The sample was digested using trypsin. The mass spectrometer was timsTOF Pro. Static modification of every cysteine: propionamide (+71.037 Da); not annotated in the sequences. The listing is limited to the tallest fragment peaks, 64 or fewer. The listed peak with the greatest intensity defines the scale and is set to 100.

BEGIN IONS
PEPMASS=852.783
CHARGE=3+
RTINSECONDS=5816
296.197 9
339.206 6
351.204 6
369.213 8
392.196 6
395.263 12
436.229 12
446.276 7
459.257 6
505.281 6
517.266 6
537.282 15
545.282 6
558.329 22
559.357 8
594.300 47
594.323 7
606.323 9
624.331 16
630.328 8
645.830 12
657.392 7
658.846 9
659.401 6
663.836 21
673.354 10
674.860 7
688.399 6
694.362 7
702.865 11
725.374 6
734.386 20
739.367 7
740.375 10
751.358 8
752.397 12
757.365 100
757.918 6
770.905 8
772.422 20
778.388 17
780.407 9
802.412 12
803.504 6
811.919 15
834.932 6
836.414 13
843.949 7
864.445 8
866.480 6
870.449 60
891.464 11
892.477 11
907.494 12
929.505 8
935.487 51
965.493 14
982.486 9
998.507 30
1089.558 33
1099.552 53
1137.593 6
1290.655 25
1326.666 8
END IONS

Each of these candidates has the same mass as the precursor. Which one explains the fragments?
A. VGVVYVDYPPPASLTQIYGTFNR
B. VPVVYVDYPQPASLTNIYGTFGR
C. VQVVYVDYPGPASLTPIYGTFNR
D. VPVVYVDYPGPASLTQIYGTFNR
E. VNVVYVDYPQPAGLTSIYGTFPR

D; VPVVYVDYPGPASLTQIYGTFNR. b and y ion matches: 9 for A, 7 for B, 6 for C, 15 for D and 2 for E.

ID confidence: confident, 99%
Peak labels:
296.197 → b3
369.213 → PASL internal
395.263 → b4
436.229 → y3
459.257 → PVVY internal
537.282 → y4
558.329 → b5
594.300 → y5
657.392 → b6
673.354 → PVVYVD internal
725.374 → y13-H2O++
734.386 → y13++
757.365 → y6
772.422 → b7
802.412 → y15-H2O++
870.449 → y7
907.494 → a8
935.487 → b8
998.507 → y8
1089.558 → b10
1099.552 → y9
1326.666 → b13-H2O